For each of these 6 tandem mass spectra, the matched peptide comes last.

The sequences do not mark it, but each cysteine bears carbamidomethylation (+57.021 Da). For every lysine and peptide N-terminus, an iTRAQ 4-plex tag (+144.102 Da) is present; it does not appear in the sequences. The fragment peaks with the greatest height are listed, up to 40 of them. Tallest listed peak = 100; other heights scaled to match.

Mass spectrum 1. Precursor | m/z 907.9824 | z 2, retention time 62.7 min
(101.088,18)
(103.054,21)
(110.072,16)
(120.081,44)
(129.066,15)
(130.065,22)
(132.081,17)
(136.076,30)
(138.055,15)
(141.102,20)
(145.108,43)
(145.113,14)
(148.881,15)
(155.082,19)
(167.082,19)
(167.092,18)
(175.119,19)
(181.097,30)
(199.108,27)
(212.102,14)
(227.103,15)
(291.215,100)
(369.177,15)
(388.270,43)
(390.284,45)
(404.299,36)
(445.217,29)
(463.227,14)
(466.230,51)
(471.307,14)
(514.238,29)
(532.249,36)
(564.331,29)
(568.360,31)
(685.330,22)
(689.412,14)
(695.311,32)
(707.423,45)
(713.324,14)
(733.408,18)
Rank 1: SSGSSYPSLLQCLK - highly likely, 90%
PTMs: only the fixed ones
Protein match: Trypsin (P00761)
Observed mass: 1813.950 Da
Residues whose order the peaks leave open: S1-S4, S5-Y6, P7-Q11
Peaks accounted for: 291.215 y1, 404.299 y2, 564.331 y3, 463.227 b4, 713.324 b6, 445.217 b4-H2O, 532.249 b5-H2O, 695.311 b6-H2O, 685.330 a6, 136.076 Y immonium, 145.108 intact tag

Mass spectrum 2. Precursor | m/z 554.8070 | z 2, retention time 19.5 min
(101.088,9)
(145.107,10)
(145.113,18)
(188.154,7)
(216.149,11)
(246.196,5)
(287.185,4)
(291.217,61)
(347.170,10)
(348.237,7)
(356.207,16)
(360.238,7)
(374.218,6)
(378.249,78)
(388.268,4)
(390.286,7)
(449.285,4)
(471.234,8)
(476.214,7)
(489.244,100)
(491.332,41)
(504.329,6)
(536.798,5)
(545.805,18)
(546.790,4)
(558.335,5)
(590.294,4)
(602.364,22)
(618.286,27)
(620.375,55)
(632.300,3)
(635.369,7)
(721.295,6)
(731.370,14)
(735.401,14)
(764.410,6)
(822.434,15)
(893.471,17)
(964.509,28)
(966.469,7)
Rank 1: AASDELSK - almost certain, 99%
PTMs: only the fixed ones
Protein match: Vinculin (VCL, P18206)
Observed mass: 1107.599 Da
Residues whose order the peaks leave open: none
Peaks accounted for: 291.217 y1, 378.249 y2, 491.332 y3, 620.375 y4, 735.401 y5, 822.434 y6, 893.471 y7, 216.149 b1, 287.185 b2, 374.218 b3, 489.244 b4, 618.286 b5, 731.370 b6, 360.238 y2-H2O, 602.364 y4-H2O, 356.207 b3-H2O, 471.234 b4-H2O, 188.154 a1, 590.294 a5, 545.805 prec-H2O++

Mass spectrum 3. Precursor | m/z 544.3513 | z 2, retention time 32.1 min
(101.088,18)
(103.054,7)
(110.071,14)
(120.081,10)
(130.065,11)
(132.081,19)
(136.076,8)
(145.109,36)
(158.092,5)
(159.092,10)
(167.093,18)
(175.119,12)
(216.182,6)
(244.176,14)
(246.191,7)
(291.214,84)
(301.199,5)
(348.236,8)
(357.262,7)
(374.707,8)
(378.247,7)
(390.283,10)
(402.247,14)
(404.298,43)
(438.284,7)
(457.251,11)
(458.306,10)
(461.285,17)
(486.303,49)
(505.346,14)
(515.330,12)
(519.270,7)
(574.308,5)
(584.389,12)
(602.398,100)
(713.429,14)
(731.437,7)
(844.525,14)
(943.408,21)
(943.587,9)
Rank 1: VLEPTLK - almost certain, 99%
PTMs: only the fixed ones
Protein match: Vitamin D-binding protein (GC, P02774)
Observed mass: 1086.688 Da
Residues whose order the peaks leave open: none
Peaks accounted for: 291.214 y1, 404.298 y2, 505.346 y3, 602.398 y4, 731.437 y5, 844.525 y6, 244.176 b1, 357.262 b2, 486.303 b3, 584.389 y4-H2O, 713.429 y5-H2O, 216.182 a1, 458.306 a3, 145.109 intact tag

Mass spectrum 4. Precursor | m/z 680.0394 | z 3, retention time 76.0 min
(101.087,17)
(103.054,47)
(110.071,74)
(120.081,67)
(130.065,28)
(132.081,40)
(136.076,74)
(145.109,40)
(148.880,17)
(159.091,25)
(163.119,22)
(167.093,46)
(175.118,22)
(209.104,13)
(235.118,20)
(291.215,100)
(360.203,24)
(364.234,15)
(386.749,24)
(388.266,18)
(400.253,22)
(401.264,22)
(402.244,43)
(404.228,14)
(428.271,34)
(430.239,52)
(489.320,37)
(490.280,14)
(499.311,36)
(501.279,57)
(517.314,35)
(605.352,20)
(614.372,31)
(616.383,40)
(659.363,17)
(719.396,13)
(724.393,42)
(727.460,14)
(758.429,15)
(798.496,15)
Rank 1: RLEALAAEFSSNWQK - highly likely, 90%
PTMs: only the fixed ones
Protein match: SUN domain-containing protein 2 (SUN2, Q9UH99)
Observed mass: 2037.096 Da
Residues whose order the peaks leave open: R1-A4, A7-S11, W13-Q14
Peaks accounted for: 291.215 y1, 605.352 y3, 719.396 y4, 360.203 y4++, 614.372 b4, 727.460 b5, 364.234 b5++, 798.496 b6, 401.264 y2-H2O, 402.244 y2-NH3, 120.081 F immonium, 159.091 W immonium, 145.109 intact tag

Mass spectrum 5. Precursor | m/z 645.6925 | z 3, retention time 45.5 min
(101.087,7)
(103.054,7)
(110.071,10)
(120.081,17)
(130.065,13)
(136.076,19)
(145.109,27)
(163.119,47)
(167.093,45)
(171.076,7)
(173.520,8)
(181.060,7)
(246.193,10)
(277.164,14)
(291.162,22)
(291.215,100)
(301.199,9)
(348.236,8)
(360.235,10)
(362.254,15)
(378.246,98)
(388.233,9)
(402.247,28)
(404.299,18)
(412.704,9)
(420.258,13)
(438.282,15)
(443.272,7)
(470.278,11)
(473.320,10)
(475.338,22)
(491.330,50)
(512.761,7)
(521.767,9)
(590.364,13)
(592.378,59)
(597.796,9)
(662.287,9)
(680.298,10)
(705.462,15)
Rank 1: RQVQSLTCEVDALK - highly likely, 90%
PTMs: only the fixed ones
Protein match: Vimentin (VIM, P08670)
Observed mass: 1934.056 Da
Residues whose order the peaks leave open: R1-V10
Peaks accounted for: 291.215 y1, 404.299 y2, 475.338 y3, 590.364 y4, 470.278 b7-H2O++, 145.109 intact tag

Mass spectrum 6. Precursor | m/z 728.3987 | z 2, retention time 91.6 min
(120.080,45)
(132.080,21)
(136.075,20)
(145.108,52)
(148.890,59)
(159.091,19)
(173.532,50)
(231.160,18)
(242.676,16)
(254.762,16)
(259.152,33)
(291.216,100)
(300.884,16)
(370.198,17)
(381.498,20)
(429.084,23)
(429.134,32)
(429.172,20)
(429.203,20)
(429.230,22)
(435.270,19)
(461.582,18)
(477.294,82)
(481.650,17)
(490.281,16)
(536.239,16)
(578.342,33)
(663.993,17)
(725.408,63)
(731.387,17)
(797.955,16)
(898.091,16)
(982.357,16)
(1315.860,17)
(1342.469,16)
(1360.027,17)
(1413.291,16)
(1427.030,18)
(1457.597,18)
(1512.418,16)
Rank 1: NLPFDFTWK - almost certain, 99%
PTMs: only the fixed ones
Protein match: Heterogeneous nuclear ribonucleoprotein M (HNRNPM, P52272)
Observed mass: 1454.783 Da
Residues whose order the peaks leave open: L2-D5
Peaks accounted for: 291.216 y1, 477.294 y2, 578.342 y3, 725.408 y4, 259.152 b1, 731.387 b5, 231.160 a1, 120.080 F immonium, 159.091 W immonium, 145.108 intact tag

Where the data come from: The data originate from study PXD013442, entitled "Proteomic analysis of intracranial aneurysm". The sample was prepared from Homo sapiens. The enzyme used for digestion was trypsin. Spectra were recorded on LTQ Orbitrap using HCD fragmentation.